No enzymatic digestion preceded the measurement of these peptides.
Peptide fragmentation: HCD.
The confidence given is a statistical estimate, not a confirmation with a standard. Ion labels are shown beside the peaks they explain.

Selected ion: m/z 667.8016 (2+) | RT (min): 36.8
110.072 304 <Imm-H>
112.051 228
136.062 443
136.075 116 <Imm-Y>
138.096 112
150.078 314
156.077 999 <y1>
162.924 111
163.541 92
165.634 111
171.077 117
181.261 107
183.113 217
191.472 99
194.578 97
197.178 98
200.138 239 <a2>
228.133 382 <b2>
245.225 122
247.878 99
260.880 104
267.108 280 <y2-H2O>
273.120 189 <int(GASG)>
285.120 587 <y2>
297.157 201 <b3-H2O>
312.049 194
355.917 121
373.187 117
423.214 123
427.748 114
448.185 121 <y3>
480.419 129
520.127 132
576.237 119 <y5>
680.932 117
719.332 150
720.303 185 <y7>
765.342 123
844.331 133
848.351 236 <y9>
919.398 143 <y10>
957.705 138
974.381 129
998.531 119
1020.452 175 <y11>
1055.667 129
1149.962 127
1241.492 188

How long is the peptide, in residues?
Peptide length = 14 residues.

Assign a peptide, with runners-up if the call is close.
LNSTAGASGGAYEH
Confidence: 99%

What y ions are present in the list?
y1, y2, y3, y5, y7, y9, y10 and y11.

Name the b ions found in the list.
b2.

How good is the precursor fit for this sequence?
Error in ppm: -0.9 (calculated m/z 667.8022).